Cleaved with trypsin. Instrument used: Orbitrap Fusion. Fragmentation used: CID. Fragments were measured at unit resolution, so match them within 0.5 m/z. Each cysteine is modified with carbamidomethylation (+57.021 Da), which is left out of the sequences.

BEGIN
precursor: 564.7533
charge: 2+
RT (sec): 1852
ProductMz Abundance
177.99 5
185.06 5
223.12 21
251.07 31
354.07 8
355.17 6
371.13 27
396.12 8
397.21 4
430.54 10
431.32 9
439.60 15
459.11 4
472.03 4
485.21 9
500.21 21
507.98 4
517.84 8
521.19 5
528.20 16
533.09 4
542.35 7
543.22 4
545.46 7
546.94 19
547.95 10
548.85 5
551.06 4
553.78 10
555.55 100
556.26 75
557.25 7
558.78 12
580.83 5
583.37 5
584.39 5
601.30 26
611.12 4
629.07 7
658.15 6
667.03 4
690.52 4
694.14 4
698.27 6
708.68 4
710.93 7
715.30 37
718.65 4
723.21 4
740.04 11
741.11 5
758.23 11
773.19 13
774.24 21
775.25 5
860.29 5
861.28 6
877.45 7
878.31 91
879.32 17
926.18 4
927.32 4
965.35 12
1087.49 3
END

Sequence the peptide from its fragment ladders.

For the precursor at m/z 564.7533 in charge state 2+, the neutral mass is 1127.492 Da.

The y-ion series, read from the C-terminus, with a start of 19.018 (water plus a proton):
y 185.06: +166.04 = a gap, left open
y 371.13: +186.07 = W
y 500.21: +129.08 = E
y 601.30: +101.09 = T
y 715.30: +114.00 = N
y 878.31: +163.01 = Y
y 965.35: +87.04 = S
Spacing between the final y ion and MH+: 163.15 = Y

b ladder (N-terminus first), start = proton (1.007):
b2 251.07: +250.06 = a mass that would fit H + L/I, or S + Y
b4 528.20: +277.13 = a mass that would fit N + Y
b5 629.07: +100.87 = T
b6 758.23: +129.16 = E
Remainder from the last b ion to MH+ minus water: 352.26 = a gap, left open

These singly charged ions give only part of the sequence: YSYNTEW[166.04 Da].

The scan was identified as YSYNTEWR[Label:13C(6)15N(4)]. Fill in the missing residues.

R[Label:13C(6)15N(4)] accounts for the 166.04 gap (calc. 166.109).
Peptide mass: 1127.491 Da (calculated).

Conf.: high, 99%
Fragment annotation: 555.55 -> p-H2O++; 878.31 -> y6+; 715.30 -> y5+; 251.07 -> b2+; 371.13 -> y2+; 601.30 -> y4+; 223.12 -> a2+; 500.21 -> y3+; 879.32 -> y6+ M+1; 528.20 -> b4+; 439.60 -> y6++; 965.35 -> y7+; 758.23 -> b6+; 396.12 -> b3-H2O+; 354.07 -> y2-NH3+; 629.07 -> b5+; 698.27 -> y5-NH3+; 861.28 -> y6-NH3+; 185.06 -> y1+; 860.29 -> y6-H2O+; 611.12 -> b5-H2O+